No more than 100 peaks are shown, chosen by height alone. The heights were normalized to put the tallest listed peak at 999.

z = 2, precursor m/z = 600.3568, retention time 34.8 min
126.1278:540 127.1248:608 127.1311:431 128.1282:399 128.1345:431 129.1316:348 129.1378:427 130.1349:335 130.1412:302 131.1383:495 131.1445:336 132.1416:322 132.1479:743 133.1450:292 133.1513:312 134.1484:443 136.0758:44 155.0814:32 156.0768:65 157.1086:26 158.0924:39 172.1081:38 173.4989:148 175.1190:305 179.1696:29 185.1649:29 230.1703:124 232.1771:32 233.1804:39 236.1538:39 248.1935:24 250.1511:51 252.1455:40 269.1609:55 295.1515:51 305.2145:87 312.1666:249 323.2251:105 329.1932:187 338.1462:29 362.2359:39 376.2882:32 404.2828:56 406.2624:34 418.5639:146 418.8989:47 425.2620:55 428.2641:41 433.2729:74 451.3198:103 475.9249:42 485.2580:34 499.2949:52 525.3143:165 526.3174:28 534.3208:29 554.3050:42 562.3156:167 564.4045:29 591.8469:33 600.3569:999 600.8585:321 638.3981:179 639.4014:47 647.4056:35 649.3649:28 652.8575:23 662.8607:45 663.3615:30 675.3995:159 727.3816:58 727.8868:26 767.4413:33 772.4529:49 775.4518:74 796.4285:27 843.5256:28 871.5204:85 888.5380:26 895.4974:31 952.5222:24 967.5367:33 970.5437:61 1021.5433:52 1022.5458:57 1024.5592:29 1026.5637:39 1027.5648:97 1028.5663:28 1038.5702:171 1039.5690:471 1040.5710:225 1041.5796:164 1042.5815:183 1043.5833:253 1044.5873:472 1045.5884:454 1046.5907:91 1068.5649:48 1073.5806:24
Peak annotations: y1 +R (175.1190); y3 +LH (425.2620); y4 +E (554.3050); y6 +IE (796.4285); b1 +(+304.21)-V (404.2828); b4 +IEE (775.4518); b5 +L (888.5380); y1-H2O (157.1086); y1-NH3 (158.0924); y2-NH3 (295.1515); a1 (376.2882); precursor-NH3^2 (591.8469); precursor^2 (600.3569); whole tag (305.2145); reporter ion (126.1278); reporter ion (127.1248); reporter ion (127.1311); reporter ion (128.1282); reporter ion (128.1345); reporter ion (129.1316); reporter ion (129.1378); reporter ion (130.1349); reporter ion (130.1412); reporter ion (131.1383); reporter ion (131.1445); reporter ion (132.1416); reporter ion (132.1479); reporter ion (133.1450); reporter ion (133.1513); reporter ion (134.1484); precursor^2 13C (600.8585)
Best hit: (+304.21)-VIEELHR
Probability: 90%
PTMs: a TMTpro tag on the N-terminus
Intensity explained: 59%
Backbone bonds with an ion: 5 of 6
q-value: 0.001
Source protein: Phosphatase and actin regulator 3 (Phactr3, Q6RFY2)
Precursor neutral mass: 1198.699 Da

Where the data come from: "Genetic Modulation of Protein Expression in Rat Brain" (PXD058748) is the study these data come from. Sample from Rattus norvegicus. Sample details: material: whole brain. Proteins were subjected to digestion with trypsin. These are HCD spectra acquired on Orbitrap Fusion.